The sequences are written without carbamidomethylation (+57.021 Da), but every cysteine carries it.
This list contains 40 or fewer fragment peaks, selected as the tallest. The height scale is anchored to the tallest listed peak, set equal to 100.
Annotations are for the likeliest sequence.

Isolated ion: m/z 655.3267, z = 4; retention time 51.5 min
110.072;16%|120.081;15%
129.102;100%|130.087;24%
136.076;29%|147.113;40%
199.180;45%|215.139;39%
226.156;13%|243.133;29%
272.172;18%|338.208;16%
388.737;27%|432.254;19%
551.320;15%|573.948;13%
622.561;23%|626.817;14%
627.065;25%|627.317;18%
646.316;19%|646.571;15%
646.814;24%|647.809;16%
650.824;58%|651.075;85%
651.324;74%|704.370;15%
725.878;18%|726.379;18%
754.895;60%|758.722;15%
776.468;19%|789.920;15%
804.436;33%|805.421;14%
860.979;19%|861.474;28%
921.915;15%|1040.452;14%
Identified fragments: 147.113: y1 +K, 551.320: y4 +YIQ, 776.468: y6 +PK, 388.737: y6^2+, 432.254: y7^2+ +S, 725.878: y12^2+, 789.920: y13^2+ +K, 626.817: y22^4+, 1040.452: b11, 921.915: b18^2+, 129.102: y1-H2O, 130.087: y1-NH3, 650.824: precursor-H2O^4+, 651.075: precursor-NH3^4+, 110.072: immonium H, 136.076: immonium Y, 627.065: y22^4+ 13C, 627.317: y22^4+ 13C2, 651.324: precursor-NH3^4+ 13C, 726.379: y12^2+ 13C
Shortlist: {"GGSGSHNWGTVKDELTESPKYIQK": "very likely"}
Mods: none | Error: +0.2 ppm | Bonds covered: 7 of 23 | From protein: SERPINE1 mRNA-binding protein 1 (SERBP1, Q8NC51) | Organism: Homo sapiens | Observed mass: 2617.278 Da | Order not shown by the fragments: S3-V11, D13-E17, P19-K20, Y21-Q23

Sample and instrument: Sample: Homo sapiens. The sample: strain: Jurkat; extract: K-GG peptide immunoprecipitation; method: SILAC triple labelling (light/medium/heavy), basic reversed-phase fractionation; fraction: basic reversed-phase fraction 5. Protein digestion was performed with trypsin. MS2 fragmentation method: HCD.